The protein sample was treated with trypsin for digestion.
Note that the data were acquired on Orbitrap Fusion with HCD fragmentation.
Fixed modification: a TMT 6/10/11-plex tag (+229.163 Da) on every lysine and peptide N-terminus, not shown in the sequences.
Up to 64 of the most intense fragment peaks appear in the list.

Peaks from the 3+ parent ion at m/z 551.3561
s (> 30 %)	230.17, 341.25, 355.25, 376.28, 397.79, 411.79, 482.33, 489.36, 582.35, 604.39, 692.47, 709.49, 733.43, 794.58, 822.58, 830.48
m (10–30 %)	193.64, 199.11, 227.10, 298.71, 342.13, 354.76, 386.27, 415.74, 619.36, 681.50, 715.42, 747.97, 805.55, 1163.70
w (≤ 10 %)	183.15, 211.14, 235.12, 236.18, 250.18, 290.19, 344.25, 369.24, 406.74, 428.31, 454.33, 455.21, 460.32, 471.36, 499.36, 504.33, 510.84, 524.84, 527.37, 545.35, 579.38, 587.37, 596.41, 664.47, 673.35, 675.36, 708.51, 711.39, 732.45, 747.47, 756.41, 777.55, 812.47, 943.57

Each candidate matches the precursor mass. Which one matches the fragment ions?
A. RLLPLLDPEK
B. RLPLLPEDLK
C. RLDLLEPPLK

B.

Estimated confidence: firm, 99%
Peak annotations:
183.15 int. LP-CO
193.64 b1++
199.11 int. PE-CO
211.14 int. LP
227.10 int. PE
230.17 tag ion
250.18 b2++
290.19 b3-NH3++
298.71 b3++
342.13 int. PED
355.25 b4++
376.28 y1
386.27 b1
406.74 y5-H2O++
411.79 b5++
415.74 y5++
455.21 int. LPED
460.32 b6++
471.36 a2
482.33 b2-NH3
489.36 y2
499.36 b2
524.84 b7++
545.35 precursor-H2O+++
579.38 b3-NH3
582.35 b8++
596.41 b3
604.39 y3
681.50 a4
692.47 b4-NH3
709.49 b4
715.42 y4-H2O
733.43 y4
794.58 a5
805.55 b5-NH3
812.47 y5-H2O
822.58 b5
830.48 y5
943.57 y6
1163.70 b8